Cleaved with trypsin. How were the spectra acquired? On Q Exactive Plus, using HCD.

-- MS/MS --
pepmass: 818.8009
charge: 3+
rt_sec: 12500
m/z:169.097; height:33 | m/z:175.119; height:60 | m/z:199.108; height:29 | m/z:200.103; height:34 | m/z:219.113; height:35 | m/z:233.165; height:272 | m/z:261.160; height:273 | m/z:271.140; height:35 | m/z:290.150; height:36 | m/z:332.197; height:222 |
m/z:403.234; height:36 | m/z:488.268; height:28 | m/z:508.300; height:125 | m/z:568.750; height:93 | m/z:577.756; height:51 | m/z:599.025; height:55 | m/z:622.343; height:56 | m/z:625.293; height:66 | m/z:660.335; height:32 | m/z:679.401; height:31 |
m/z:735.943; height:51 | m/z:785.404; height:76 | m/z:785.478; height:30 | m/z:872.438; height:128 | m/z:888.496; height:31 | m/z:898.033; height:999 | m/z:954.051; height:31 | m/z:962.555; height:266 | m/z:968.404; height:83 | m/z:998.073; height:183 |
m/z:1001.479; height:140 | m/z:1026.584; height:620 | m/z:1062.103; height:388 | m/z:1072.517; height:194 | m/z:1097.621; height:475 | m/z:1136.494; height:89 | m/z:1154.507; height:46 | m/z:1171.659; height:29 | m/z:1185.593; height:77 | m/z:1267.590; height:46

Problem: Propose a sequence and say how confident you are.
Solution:
- LFAAGAQ[Deamidated]PQVLTLVRPISYPVGR - 0.99

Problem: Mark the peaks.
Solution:
175.119  y_1
200.103  AAG internal
219.113  FA internal
233.165  a_2
261.160  b_2
271.140  AAGA internal
290.150  FAA internal
332.197  b_3
403.234  b_4
660.335  b_7
679.401  y_12^2
735.943  y_13^2
785.478  y_14^2
888.496  y_8
898.033  y_16^2
962.555  y_17^2
998.073  y_18^2
1026.584  y_19^2
1062.103  y_20^2
1097.621  y_21^2